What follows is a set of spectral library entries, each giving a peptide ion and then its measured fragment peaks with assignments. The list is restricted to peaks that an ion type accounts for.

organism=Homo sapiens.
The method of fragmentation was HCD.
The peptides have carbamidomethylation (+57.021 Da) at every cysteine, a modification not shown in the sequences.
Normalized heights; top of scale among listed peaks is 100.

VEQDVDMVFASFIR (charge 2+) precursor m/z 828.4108
1) {120.081, 100} = immonium F
2) {175.119, 14} = y1
3) {201.123, 50} = a2
4) {216.097, 11} = internal QD-CO
5) {229.118, 41} = b2
6) {244.092, 27} = internal QD
7) {288.201, 13} = y2
8) {357.173, 13} = b3
9) {472.202, 16} = b4
10) {593.342, 9} = y5
11) {740.407, 68} = y6
12) {819.879, 12} = precursor-NH3^2+
13) {839.467, 35} = y7
14) {970.506, 43} = y8
15) {1085.536, 96} = y9
16) {1184.604, 37} = y10
17) {1299.633, 39} = y11
18) {1410.664, 9} = y12-NH3
Match confidence: 99%